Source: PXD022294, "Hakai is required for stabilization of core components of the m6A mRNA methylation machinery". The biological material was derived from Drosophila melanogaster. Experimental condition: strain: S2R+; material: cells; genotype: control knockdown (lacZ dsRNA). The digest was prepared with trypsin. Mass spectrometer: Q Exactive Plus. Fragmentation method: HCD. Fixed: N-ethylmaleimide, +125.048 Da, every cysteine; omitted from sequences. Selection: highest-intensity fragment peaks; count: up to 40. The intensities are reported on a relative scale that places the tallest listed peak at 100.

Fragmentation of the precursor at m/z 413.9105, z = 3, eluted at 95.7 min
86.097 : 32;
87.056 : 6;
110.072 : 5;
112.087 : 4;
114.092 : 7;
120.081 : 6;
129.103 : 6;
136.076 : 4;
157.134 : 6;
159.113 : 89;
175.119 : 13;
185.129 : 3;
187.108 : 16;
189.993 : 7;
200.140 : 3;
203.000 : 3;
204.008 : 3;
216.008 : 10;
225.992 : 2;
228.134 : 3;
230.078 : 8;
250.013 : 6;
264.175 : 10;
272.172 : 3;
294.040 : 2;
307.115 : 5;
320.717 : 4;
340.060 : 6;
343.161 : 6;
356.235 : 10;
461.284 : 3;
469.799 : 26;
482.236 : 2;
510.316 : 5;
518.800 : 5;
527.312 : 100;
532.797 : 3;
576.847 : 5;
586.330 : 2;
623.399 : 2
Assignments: 86.097 is imm. L/I, 87.056 is imm. N, 112.087 is imm. R-17, 157.134 is internal LA-28, 159.113 is a(2), 175.119 is y(1), 185.129 is internal LA, 187.108 is b(2), 200.140 is internal NL-28, 228.134 is internal NL, 230.078 is internal DN, 264.175 is y(4)^2, 320.717 is y(5)^2, 343.161 is internal DNL, 356.235 is y(6)^2, 461.284 is y(8)-17^2, 469.799 is y(8)^2, 510.316 is y(4)-17, 518.800 is y(9)-17^2, 527.312 is y(9)^2, 576.847 is y(10)^2, 623.399 is y(5)-17
Proposed peptide: SVDNLAIPVRR
How sure: confident
Lower-ranked matches: -
Molecular formula: C53H94N18O16; Theoretical neutral mass: 1238.7095 Da; Mass error: +0.1 ppm; Intensity explained: 81%; Bond coverage: 7 of 10; Order taken from the database: N4-L5, P8-R10